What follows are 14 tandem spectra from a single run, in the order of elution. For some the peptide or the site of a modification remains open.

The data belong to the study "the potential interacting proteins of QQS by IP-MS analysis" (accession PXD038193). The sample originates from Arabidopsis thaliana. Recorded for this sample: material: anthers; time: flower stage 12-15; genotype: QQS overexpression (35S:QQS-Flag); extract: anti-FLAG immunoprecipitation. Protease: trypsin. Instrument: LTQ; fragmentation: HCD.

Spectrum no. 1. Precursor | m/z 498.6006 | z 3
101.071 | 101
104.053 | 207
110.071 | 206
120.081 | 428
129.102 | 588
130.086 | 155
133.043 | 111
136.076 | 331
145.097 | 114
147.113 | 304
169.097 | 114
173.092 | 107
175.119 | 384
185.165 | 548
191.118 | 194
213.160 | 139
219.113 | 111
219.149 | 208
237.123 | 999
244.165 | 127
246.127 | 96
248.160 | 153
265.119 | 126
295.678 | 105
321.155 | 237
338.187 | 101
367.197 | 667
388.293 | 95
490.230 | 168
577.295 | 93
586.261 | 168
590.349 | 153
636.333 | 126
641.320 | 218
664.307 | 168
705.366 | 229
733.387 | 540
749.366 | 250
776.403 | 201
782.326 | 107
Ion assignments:
y1	147.11
y2	248.16
y10^2	577.30
y12^2	641.32
b2	213.16
y1-18	129.10
y1-17	130.09
a2	185.17
imm H	110.07
imm C(cam)	133.04
Assignment: LVGAHC[+57.0215]HLGSTITK
Confidence in the match: 90%
Not ruled out: none found

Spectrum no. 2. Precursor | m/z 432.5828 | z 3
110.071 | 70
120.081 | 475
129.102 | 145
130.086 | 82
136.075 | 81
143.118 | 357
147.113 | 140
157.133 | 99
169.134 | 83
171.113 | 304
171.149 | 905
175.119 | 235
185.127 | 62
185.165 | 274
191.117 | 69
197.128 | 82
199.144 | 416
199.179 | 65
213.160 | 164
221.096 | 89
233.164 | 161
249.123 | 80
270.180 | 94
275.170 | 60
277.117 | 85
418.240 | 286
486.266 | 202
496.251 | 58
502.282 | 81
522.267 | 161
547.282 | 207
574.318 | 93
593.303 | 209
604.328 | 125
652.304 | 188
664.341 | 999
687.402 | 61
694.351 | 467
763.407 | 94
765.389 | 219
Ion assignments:
y1	147.11
y3	275.17
y6	574.32
y7	687.40
b4	496.25
y1-18	129.10
y1-17	130.09
b9-18^2	502.28
imm H	110.07
Assignment: KTEHLLALDGAK
Confidence in the match: 90%
Not ruled out: none found
Likely interfering peptide: VVAAFAER, 2+, precursor 431.74. Ions: y1 175.12, b2 199.14, b3 270.18, y4 522.27, y5 593.30, y6 664.34, y7 763.41

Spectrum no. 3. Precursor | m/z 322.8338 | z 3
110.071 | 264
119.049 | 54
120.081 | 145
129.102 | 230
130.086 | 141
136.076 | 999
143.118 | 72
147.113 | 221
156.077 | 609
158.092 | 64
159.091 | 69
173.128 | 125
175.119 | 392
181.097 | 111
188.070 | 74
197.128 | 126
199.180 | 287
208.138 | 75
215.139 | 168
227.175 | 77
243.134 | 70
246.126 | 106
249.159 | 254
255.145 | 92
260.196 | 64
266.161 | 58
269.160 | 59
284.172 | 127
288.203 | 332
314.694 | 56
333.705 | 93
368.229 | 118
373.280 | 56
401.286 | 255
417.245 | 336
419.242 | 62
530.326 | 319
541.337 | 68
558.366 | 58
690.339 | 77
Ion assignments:
y1	147.11
y2	284.17
y5	690.34
y1-18	129.10
y1-17	130.09
y2-18	266.16
a2	249.16
imm H	110.07
imm F	120.08
imm Y	136.08
Assignment: LYC[+57.0215]FVHK
Confidence in the match: 90%
Not ruled out: none found

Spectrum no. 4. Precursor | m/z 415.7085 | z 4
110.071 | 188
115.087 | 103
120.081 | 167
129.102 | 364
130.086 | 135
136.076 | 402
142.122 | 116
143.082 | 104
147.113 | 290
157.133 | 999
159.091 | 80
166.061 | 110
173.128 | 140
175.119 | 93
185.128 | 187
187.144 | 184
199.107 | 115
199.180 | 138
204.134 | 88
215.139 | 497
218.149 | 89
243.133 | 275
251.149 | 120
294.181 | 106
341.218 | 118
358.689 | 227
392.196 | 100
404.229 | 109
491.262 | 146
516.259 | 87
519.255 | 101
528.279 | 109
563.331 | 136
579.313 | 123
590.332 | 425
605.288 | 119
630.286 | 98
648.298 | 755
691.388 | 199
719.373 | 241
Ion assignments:
y1	147.11
b2	215.14
y1-18	129.10
y1-17	130.09
y4-18	491.26
b3-18	294.18
a2	187.14
imm H	110.07
imm F	120.08
imm Y	136.08
Assignment: LTPETATHYHFTNK
Confidence in the match: 60%
Not ruled out: another sequence or form (40%)

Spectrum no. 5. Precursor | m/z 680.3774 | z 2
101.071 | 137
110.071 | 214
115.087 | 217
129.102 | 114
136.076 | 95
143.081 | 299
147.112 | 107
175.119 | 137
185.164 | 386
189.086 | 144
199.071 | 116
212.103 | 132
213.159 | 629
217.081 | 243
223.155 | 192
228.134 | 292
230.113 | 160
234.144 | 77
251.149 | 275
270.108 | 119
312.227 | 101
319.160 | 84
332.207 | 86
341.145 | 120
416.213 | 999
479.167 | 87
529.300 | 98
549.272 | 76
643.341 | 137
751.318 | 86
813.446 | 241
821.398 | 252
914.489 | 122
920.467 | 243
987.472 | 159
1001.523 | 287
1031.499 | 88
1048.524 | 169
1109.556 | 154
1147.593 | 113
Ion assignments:
y1	147.11
y2	234.14
y8	821.40
y9	920.47
y10	1048.52
y11	1147.59
b2	213.16
b3	312.23
y1-18	129.10
y10-17	1031.50
a2	185.16
imm Q	101.07
Assignment: VLVQVNTSGEVSK
Confidence in the match: 99%
Not ruled out: none found

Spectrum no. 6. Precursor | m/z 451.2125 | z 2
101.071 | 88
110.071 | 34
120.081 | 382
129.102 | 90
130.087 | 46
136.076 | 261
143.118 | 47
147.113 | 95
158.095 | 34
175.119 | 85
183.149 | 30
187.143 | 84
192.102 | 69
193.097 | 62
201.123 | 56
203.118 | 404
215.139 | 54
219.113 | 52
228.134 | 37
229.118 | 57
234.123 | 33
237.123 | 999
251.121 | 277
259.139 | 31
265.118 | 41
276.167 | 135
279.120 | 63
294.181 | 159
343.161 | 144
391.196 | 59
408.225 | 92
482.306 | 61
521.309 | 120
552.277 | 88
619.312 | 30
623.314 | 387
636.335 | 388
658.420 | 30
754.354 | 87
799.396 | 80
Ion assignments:
y1	175.12
y2	276.17
y4	552.28
y5	623.31
y6	754.35
b2	279.12
y1-17	158.10
y2-17	259.14
a2	251.12
imm F	120.08
Assignment: FMAFETR
Confidence in the match: 90%
Not ruled out: none found
Likely interfering peptide: TYDLNFK, 2+, precursor 450.73. Ions: y1 147.11, b2 265.12, y2 294.18, y3 408.23, y4 521.31, y5 636.34, y6 799.40

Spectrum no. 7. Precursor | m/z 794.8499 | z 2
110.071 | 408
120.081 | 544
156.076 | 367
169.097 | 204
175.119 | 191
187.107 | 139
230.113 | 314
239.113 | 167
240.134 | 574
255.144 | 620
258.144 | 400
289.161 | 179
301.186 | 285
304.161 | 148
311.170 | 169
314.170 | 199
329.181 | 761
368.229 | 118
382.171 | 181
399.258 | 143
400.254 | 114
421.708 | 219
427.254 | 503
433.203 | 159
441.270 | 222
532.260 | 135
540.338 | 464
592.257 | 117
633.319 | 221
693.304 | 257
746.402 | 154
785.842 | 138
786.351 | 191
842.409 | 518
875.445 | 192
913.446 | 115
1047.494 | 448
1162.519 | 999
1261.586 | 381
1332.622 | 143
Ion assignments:
b2	239.11
y2-18	258.14
y3-18	329.18
y6-17	693.30
precursor-18^2	785.84
precursor-17^2	786.35
imm H	110.07
imm F	120.08
Assignment: HTTDNYFFESAEK
Confidence in the match: 60%
Not ruled out: another sequence or form (40%)

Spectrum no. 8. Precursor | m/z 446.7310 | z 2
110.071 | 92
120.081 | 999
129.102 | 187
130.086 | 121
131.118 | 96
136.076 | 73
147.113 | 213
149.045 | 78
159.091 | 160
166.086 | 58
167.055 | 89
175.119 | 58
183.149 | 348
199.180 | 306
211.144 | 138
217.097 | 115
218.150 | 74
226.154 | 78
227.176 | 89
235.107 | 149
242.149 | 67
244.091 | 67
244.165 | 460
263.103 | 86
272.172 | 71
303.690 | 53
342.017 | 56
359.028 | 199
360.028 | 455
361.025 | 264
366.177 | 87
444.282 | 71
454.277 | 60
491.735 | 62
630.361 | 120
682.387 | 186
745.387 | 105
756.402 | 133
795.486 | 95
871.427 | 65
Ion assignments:
y1	147.11
y2	244.17
y4	444.28
y5	630.36
y6	745.39
b2	263.10
y1-18	129.10
y1-17	130.09
y2-18	226.15
a2	235.11
imm F	120.08
imm W	159.09
Assignment: FDWSLPK
Confidence in the match: 99%
Not ruled out: none found

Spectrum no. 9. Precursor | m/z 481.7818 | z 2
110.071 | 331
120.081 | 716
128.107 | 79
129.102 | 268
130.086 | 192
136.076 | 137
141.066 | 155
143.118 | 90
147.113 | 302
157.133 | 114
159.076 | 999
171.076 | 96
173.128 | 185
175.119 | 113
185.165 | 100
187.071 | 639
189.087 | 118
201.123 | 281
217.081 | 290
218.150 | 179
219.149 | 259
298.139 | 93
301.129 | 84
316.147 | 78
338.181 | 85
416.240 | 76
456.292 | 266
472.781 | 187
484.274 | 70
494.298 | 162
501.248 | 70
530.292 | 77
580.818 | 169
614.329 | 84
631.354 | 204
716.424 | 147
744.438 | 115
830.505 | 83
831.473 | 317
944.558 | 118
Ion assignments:
y1	147.11
y6	716.42
y1-18	129.10
y1-17	130.09
a2	219.15
precursor-18^2	472.78
imm F	120.08
Assignment: FVDVLELK
Confidence in the match: 90%
Not ruled out: none found
Likely interfering peptide: DAVTDLSLHYLAK, 3+, precursor 482.59. Ions: b2 187.07, y2 218.15, y4 494.30, y5 631.35, y6 744.44, y7 831.47, y8 944.56

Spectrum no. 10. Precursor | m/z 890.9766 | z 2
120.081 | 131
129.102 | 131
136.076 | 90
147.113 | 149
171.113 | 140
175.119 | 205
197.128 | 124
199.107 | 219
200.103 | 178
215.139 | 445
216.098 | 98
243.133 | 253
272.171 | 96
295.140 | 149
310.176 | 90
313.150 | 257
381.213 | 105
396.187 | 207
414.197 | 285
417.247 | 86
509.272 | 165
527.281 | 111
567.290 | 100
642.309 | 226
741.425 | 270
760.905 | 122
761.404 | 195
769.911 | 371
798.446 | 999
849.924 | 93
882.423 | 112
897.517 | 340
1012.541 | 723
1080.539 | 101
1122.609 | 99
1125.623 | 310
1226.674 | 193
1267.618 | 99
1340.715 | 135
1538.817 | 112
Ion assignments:
y1	175.12
y3	417.25
y6	741.43
y7	798.45
y8	897.52
y9	1012.54
y10	1125.62
y11	1226.67
y12	1340.72
y14	1538.82
y14^2	769.91
b2	243.13
y14-18^2	760.91
y14-17^2	761.40
a2	215.14
int(PT-28)	171.11
int(PT)	199.11
int(TN)	216.10
int(PTN-18)	295.14
int(PTN)	313.15
int(PTNT)	414.20
int(PTNTI)	527.28
int(PTNTID)	642.31
Assignment: LEPTNTIDVGPNLLER
Confidence in the match: 99%
Not ruled out: none found

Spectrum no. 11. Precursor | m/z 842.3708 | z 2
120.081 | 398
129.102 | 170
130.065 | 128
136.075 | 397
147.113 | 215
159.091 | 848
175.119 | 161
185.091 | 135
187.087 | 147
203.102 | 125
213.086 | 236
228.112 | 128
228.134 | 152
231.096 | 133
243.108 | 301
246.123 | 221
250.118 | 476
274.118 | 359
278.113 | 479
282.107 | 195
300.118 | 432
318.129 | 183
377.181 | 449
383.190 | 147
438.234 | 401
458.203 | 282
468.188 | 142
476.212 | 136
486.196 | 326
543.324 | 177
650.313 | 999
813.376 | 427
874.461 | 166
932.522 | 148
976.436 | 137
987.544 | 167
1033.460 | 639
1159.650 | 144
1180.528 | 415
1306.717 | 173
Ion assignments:
y1	147.11
y4	438.23
y6	650.31
y7	813.38
y8	976.44
y9	1033.46
y10	1180.53
b2	231.10
b3	318.13
y1-18	129.10
b2-18	213.09
b3-18	300.12
b4-18	486.20
a2	203.10
int(SW-28)	246.12
int(SW)	274.12
imm F	120.08
imm Y	136.08
imm W	159.09
Assignment: ETSWFGYYPDGSFK
Confidence in the match: 99%
Not ruled out: none found

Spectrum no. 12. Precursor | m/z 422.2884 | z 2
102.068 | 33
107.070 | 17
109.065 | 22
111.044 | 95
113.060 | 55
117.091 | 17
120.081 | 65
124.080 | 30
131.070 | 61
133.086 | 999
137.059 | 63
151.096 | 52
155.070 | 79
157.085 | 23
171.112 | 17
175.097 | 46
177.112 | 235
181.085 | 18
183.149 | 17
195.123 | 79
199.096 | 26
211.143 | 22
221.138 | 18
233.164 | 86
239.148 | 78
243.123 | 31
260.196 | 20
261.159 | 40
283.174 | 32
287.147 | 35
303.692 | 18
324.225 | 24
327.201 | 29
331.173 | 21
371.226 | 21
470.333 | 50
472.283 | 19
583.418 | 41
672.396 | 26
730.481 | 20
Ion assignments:
y2	260.20
y4	470.33
y5	583.42
y6	730.48
b2	261.16
a2	233.16
imm F	120.08
Assignment: IFLPIIK
Confidence in the match: 85%
Not ruled out: another sequence or form (15%)

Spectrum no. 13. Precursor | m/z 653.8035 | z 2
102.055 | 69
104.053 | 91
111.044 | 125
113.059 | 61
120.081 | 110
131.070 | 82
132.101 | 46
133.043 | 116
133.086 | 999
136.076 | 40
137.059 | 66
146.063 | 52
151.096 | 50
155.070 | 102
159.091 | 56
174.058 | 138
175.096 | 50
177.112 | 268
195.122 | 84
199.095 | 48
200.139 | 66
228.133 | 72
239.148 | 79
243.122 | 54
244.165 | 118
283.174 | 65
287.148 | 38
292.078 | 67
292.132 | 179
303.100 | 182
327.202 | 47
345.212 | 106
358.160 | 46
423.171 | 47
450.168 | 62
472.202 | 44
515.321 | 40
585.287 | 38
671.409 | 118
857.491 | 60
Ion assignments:
y1	132.10
y2	292.13
y3	423.17
b2	228.13
b4	472.20
b5	585.29
a2	200.14
imm E	102.06
imm M	104.05
imm C(cam)	133.04
Assignment: NLDELVAEMC[+57.0215]L
Confidence in the match: 90%
Not ruled out: none found

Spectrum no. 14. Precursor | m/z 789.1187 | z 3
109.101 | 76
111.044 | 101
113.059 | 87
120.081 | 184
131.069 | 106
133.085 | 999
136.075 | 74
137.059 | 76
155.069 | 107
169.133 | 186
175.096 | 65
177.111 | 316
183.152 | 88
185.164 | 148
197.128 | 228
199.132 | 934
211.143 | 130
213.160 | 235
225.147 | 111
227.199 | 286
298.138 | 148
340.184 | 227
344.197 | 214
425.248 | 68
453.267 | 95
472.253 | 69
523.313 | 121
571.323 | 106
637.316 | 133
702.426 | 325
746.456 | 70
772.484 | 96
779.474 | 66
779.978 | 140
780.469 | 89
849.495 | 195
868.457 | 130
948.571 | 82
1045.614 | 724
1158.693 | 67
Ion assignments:
y6	702.43
y7	849.50
y7^2	425.25
y8	948.57
y9	1045.61
y9^2	523.31
y10	1158.69
b2	213.16
b3	344.20
b6	571.32
b9	868.46
a2	185.16
int(PAE)	298.14
int(EPL)	340.18
int(PLEL)	453.27
int(PAEPLE)	637.32
imm F	120.08
Assignment: LVMVGAPAEPLELPVFPLIFGR
Confidence in the match: 90%
Not ruled out: none found